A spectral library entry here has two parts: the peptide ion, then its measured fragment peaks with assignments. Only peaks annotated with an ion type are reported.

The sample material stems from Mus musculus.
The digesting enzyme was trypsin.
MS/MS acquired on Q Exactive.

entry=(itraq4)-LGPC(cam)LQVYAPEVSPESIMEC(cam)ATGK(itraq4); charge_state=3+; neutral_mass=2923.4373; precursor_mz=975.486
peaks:
136.076=55 <immonium Y>
145.109=42 <intact tag>
185.092=12 <int(SP)>
187.107=12 <int(VS)>
199.108=31 <int(PE-CO)>
227.102=77 <int(PE)>
258.194=19 <b1>
291.214=50 <y1>
296.124=12 <int(SPE-H2O)>
298.139=12 <int(APE)>
314.134=25 <int(SPE)>
326.171=18 <int(PEV)>
348.236=49 <y2>
413.203=11 <int(PEVS)>
449.285=30 <y3>
520.323=11 <y4>
572.299=20 <b4>
657.389=16 <a5>
680.352=25 <y5>
685.383=30 <b5>
785.450=13 <a6>
809.397=19 <y6>
813.443=100 <b6>
884.517=18 <a7>
912.511=72 <b7>
940.435=26 <y7>
1075.576=34 <b8>
1146.605=31 <b9>
//
Estimated probability: 0.99

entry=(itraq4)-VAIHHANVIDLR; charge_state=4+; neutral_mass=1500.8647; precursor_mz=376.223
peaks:
110.071=100 <immonium H>
145.108=19 <intact tag>
158.092=24 <y1-NH3>
175.119=72 <y1>
209.103=9 <int(HA)>
271.176=10 <y2-NH3>
288.203=83 <y2>
315.215=21 <b2>
323.146=10 <int(HAN)>
351.712=39 <b5 2+>
387.231=21 <b6 2+>
400.304=11 <a3>
403.229=37 <y3>
428.299=46 <b3>
444.252=21 <b7 2+>
537.364=20 <a4>
565.358=43 <b4>
//
Estimated probability: 0.99

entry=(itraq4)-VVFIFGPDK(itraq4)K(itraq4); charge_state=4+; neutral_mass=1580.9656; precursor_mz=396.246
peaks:
120.081=100 <immonium F>
145.108=19 <intact tag>
216.182=8 <a1>
244.177=23 <b1>
259.168=3 <y4 3+>
282.209=59 <y2 2+>
291.214=30 <y1>
315.252=4 <a2>
339.723=16 <y3 2+>
343.246=38 <b2>
388.250=34 <y4 2+>
416.760=56 <y5 2+>
462.319=22 <a3>
490.318=45 <b3>
542.306=2 <int(GPDK(itraq4))>
563.412=6 <y2>
575.404=3 <a4>
603.399=7 <b4>
678.440=3 <y3>
//
Estimated probability: 0.99

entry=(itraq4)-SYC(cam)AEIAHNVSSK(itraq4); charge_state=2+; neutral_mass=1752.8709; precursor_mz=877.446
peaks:
110.071=17 <immonium H>
145.108=35 <intact tag>
201.086=15 <int(AE)>
232.140=38 <b1>
291.215=75 <y1>
323.146=13 <int(AHN)>
378.247=30 <y2>
395.206=12 <b2>
465.278=53 <y3>
527.240=21 <a3>
555.234=31 <b3>
564.351=22 <y4>
626.273=29 <b4>
678.389=36 <y5>
755.315=100 <b5>
815.450=35 <y6>
868.397=31 <b6>
886.487=27 <y7>
939.437=15 <b7>
//
Estimated probability: 0.99

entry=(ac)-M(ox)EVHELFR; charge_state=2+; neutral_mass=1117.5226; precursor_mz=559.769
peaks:
110.071=43 <immonium H>
120.081=26 <immonium F>
158.092=42 <y1-NH3>
175.119=78 <y1>
190.053=61 <b1>
255.097=23 <b2-CH4SO>
351.190=55 <y5 2+>
435.271=30 <y3>
564.314=53 <y4>
701.374=100 <y5>
800.442=30 <y6>
929.483=29 <y7>
//
Estimated probability: 0.99